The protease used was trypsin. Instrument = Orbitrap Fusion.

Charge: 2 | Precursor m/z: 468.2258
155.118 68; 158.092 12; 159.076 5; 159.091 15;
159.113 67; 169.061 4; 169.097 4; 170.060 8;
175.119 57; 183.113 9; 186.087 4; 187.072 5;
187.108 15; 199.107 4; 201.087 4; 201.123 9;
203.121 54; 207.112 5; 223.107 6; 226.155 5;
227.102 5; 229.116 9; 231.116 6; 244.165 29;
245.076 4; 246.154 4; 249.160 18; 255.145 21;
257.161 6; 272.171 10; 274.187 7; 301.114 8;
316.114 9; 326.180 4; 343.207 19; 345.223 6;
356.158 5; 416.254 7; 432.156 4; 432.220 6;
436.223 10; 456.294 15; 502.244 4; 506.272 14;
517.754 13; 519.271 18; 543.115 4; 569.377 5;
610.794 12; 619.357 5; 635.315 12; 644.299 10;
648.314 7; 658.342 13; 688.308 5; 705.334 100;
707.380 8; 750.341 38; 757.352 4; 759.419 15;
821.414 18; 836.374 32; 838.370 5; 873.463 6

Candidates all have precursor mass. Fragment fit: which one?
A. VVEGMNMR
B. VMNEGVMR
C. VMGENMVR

Pick C, VMGENMVR.

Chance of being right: 99%
Labelled peaks:
| m/z | ion |
|---|---|
| 705.334 | y6 |
| 175.119 | y1 |
| 203.121 | a2 |
| 836.374 | y7 |
| 519.271 | y4 |
| 158.092 | y1-17 |
| 301.114 | GEN internal |
| 648.314 | y5 |
| 274.187 | y2 |
| 231.116 | b2 |
| 257.161 | y2-17 |
| 688.308 | y6-17 |
| 502.244 | y4-17 |
| 432.156 | MGEN internal |
Likely co-fragmented peptide: IDSYIAPR (2+), giving b2 229.116, y2 272.171, y3 343.207, y4 456.294, y5 619.357, y7 821.414